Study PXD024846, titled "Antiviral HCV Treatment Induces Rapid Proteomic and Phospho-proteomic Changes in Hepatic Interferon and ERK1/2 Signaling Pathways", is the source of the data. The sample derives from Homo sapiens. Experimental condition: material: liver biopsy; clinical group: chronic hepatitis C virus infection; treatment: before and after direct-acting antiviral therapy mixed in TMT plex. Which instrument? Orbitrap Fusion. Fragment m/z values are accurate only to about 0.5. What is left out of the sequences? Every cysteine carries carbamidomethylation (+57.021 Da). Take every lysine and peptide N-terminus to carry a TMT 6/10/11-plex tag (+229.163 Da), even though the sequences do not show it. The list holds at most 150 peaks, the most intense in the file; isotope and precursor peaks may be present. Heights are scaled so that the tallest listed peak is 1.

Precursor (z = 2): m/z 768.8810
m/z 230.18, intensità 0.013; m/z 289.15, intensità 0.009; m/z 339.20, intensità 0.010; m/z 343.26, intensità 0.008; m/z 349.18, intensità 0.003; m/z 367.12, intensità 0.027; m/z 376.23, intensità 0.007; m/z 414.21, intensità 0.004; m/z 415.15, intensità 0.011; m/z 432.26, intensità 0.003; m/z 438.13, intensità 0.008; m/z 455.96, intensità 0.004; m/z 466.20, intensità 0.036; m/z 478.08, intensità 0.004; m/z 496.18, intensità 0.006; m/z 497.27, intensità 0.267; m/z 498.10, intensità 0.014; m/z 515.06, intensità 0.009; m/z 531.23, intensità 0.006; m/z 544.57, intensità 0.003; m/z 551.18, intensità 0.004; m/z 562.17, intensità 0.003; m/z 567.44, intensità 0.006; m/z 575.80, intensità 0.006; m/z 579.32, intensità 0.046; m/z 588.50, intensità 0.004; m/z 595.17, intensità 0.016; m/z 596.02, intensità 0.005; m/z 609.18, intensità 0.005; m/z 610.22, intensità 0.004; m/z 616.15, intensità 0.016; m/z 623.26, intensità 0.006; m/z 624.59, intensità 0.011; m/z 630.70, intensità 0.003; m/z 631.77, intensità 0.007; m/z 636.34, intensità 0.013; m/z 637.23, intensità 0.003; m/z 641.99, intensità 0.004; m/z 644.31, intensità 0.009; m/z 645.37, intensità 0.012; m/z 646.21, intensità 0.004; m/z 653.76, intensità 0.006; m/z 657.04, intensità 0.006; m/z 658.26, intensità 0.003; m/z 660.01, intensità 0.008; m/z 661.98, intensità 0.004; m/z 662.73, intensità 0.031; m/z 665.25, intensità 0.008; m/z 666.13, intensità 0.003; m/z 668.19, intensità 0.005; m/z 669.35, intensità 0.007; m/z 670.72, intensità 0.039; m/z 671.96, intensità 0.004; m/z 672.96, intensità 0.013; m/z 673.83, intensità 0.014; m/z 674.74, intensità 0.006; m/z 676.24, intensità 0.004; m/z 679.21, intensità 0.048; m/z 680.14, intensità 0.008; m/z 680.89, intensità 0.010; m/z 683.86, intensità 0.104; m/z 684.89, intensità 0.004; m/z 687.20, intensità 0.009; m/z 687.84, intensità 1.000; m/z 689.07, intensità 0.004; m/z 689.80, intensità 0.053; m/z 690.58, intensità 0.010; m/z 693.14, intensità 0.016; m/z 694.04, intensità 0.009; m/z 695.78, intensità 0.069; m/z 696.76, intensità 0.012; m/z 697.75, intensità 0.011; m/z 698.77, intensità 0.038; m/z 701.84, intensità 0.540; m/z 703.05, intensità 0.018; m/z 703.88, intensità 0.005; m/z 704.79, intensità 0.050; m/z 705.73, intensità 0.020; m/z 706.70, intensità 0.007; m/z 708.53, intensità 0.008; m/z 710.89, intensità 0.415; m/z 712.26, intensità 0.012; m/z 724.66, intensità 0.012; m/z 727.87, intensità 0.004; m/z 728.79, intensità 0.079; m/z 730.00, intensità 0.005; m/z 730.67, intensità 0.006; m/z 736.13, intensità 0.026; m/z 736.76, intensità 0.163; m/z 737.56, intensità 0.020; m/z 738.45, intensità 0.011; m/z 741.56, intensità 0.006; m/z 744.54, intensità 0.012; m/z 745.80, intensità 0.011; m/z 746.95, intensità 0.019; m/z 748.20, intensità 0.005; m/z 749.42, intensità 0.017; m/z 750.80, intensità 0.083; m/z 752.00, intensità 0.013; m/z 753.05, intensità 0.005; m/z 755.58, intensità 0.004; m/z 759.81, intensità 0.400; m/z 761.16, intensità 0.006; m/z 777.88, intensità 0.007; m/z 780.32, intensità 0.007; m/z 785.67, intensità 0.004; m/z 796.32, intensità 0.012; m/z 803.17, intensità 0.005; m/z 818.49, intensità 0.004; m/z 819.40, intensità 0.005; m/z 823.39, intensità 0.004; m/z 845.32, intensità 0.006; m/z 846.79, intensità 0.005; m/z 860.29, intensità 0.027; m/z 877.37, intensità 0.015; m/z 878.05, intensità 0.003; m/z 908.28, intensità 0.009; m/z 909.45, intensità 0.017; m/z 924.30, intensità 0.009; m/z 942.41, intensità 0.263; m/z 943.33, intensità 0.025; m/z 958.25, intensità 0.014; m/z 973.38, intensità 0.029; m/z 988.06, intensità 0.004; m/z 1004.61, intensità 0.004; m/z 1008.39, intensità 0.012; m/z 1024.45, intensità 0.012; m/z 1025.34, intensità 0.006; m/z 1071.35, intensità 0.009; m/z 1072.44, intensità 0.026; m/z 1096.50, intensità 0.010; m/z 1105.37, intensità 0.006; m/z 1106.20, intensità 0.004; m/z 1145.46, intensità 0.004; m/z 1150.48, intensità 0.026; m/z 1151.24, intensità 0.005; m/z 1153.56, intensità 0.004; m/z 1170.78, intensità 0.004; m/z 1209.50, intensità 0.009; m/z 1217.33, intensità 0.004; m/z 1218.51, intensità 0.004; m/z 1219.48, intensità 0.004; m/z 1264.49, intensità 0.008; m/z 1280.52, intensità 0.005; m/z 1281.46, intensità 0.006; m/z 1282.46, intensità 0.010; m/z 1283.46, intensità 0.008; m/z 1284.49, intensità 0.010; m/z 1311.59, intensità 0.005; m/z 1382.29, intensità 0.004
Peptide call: no peptide assigned
Neutral mass: 1535.747 Da